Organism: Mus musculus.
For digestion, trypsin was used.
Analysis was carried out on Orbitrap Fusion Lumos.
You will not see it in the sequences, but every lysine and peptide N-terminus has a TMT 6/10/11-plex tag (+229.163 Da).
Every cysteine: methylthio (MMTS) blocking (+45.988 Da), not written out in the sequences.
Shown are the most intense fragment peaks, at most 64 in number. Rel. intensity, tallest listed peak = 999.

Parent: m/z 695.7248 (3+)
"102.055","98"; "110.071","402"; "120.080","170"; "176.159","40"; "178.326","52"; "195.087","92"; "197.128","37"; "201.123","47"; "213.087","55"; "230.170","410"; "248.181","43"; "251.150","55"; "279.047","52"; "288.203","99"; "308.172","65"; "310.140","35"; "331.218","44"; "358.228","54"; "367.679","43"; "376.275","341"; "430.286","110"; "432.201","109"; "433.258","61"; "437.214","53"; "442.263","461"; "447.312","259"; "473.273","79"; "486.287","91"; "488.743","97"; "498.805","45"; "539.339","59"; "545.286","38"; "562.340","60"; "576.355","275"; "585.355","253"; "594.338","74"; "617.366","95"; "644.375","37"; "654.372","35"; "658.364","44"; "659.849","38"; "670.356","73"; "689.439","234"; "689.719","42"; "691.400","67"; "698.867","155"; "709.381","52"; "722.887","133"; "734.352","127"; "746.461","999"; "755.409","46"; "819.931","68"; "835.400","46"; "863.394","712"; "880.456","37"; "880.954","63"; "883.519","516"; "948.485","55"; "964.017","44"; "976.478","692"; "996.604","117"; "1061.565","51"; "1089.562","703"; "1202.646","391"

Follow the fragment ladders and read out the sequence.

Since the precursor at m/z 695.7248 has charge 3+, its neutral mass is 2084.153 Da.

The y ladder begins at 19.018 (water plus a proton) and is read from the C-terminus:
y1 376.275: +357.257 = K(+229.16)
y2 447.312: +71.037 = A
y3 576.355: +129.043 = E
y4 689.439: +113.084 = L/I
y5 746.461: +57.022 = G
y6 883.519: +137.058 = H
y7 996.604: +113.085 = L/I
Last y ion to MH+: 1088.56 = residues not identified by this step

b ladder from the N-terminus, baseline proton = 1.007:
b1 358.228: +357.221 = Q with the terminal +229.16
b? 486.287: +128.059 = maybe Q, or A + G; order not shown
b? 585.355: +99.068 = V
b? 734.352: +148.997 = C(+45.99)
b? 863.394: +129.042 = E
b? 976.478: +113.084 = L/I
b? 1089.562: +113.084 = L/I
b? 1202.646: +113.084 = L/I

Result: Q[gap 128.059]VCELLLHGLEAK, incomplete where a mass is shown. Mass does not tell L from I, so L stands for either.

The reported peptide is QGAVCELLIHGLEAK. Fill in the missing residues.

128.059 Da is GA, whose residues add up to 128.059.
Its calculated mass is 2084.153 Da, and the precursor gives 2084.153.

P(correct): 99%
Assignments:
| m/z | ion |
|---|---|
| 376.275 | y1 |
| 447.312 | y2 |
| 576.355 | y3 |
| 689.439 | y4 |
| 746.461 | y5 |
| 883.519 | y6 |
| 442.263 | y6++ |
| 996.604 | y7 |
| 498.805 | y7++ |
| 358.228 | b1 |
| 486.287 | b3 |
| 585.355 | b4 |
| 734.352 | b5 |
| 863.394 | b6 |
| 976.478 | b7 |
| 1089.562 | b8 |
| 1202.646 | b9 |
| 670.356 | b10++ |
| 698.867 | b11++ |
| 755.409 | b12++ |
| 819.931 | b13++ |
| 430.286 | y2-NH3 |
| 433.258 | y6-H2O++ |
| 835.400 | a6 |
| 948.485 | a7 |
| 1061.565 | a8 |
| 689.719 | prec-H2O+++ |
| 195.087 | int. HG |
| 251.150 | int. IH |
| 279.047 | int. CE |
| 308.172 | int. IHG |
| 437.214 | int. HGLE |
| 102.055 | immonium E |
| 110.071 | immonium H |
| 230.170 | cleaved tag |